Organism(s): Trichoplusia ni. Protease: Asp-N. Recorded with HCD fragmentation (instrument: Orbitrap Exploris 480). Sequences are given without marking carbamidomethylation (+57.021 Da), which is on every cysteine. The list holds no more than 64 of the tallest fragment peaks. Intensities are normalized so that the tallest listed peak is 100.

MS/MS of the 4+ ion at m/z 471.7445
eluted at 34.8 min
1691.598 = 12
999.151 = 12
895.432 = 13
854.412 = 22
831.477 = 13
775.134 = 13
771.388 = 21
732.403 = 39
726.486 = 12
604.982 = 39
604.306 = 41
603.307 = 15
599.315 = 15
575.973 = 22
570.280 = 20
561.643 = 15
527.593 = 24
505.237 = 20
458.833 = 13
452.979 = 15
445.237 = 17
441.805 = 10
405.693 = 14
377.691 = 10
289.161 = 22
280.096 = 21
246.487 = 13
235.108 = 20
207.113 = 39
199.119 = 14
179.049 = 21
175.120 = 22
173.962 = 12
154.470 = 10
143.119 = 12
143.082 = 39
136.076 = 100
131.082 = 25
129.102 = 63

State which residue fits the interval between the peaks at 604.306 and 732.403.
It works out to 128.097, which fits lysine (K) (residue mass 128.095).

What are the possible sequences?
ASSNEARVTHVKVSENR
Assignment confidence: high

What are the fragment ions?
131.082 -> a2; 175.120 -> y1; 289.161 -> y2; 505.237 -> y4; 575.973 -> y15^3; 604.306 -> y5; 604.982 -> y16^3; 732.403 -> y6; 831.477 -> y7